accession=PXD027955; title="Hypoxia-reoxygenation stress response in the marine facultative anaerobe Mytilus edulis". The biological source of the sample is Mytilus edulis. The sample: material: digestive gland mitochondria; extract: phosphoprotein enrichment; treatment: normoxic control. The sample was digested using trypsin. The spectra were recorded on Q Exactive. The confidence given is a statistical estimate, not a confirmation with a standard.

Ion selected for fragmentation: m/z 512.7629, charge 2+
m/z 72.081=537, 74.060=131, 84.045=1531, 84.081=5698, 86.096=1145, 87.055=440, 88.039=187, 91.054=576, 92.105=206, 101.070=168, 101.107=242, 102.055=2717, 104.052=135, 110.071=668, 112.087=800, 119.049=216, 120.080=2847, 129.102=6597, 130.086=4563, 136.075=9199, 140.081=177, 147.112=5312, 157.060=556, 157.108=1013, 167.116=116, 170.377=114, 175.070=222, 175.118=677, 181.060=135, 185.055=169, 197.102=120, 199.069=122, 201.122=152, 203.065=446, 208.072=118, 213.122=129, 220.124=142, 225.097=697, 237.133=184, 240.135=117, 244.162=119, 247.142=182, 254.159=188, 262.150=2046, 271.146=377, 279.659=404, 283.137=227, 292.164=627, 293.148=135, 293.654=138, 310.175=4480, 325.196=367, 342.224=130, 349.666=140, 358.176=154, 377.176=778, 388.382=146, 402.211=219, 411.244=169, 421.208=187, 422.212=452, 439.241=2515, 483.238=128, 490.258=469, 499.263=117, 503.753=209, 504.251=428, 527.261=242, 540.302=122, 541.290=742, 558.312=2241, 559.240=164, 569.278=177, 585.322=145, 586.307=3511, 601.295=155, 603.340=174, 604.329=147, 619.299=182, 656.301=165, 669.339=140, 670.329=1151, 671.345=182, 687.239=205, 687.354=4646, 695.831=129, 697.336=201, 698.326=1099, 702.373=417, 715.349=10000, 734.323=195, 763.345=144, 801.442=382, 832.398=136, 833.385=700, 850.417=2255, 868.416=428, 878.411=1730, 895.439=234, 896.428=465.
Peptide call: RPANFEYK
Certainty: almost certain, 99%
Mods: none; Formula: C47H69N13O13; Mass error: -2.5 ppm; Matched intensity: 79%; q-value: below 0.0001; Protein match: DUOX (MEDL_49121, A0A8S3TS27); Location: 794-801; Organism: Mytilus edulis; Precursor neutral mass: 1023.511 Da
Peaks accounted for: y1 at 147.11, y2 at 310.18, y7 at 868.42, b2 at 254.16, b3 at 325.20, b4 at 439.24, b4++ at 220.12, b5 at 586.31, b5++ at 293.65, b6 at 715.35, b6++ at 358.18, b7 at 878.41, y1-H2O at 129.10, y1-NH3 at 130.09, y2-H2O at 292.16, y2-NH3 at 293.15, y3-H2O at 421.21, y6-H2O++ at 377.18, b2-NH3 at 237.13, b4-NH3 at 422.21, b5-NH3 at 569.28, b6-H2O at 697.34, b6-NH3 at 698.33, b6-NH3++ at 349.67, a4 at 411.24, a5 at 558.31, a6 at 687.35, a7 at 850.42, parent-H2O++ at 503.75, parent-NH3++ at 504.25, int. PAN at 283.14, imm(E-H2O) at 84.05, imm(K-NH3) at 84.08, imm(N) at 87.06, imm(K) at 101.11, imm(E) at 102.06, imm(R-NH3) at 112.09, imm(F) at 120.08, imm(Y) at 136.08